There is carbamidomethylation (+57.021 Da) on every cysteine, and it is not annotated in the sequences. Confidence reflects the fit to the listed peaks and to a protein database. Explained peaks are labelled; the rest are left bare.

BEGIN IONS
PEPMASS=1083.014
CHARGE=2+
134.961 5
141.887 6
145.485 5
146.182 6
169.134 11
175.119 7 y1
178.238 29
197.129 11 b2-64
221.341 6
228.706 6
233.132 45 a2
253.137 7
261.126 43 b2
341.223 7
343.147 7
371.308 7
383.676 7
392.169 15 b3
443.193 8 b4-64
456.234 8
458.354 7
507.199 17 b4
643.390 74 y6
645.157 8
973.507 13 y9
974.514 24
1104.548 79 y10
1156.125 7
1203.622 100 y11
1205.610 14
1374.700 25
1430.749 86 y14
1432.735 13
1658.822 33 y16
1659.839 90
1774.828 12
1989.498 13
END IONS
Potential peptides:
* M(+15.99)LMDPMGGIVMTNDGNAILR [85%]
Modified residues: oxidation on M1 | Calculated monoisotopic mass: 2164.0149 Da | Share of listed intensity explained: 62% | Backbone bonds with an ion: 9 of 19 | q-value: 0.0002

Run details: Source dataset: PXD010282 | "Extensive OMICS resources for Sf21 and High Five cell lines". Species listed for the study: Spodoptera frugiperda and Trichoplusia ni. Recorded for this sample: strain: High Five; material: cells; extract: tryptic peptides, high pH reversed-phase prefractionated; method: MaxQuant Andromeda peak list, HCD FTMS. Proteins were subjected to digestion with trypsin. Note that fragments of known charge are reported as if singly charged.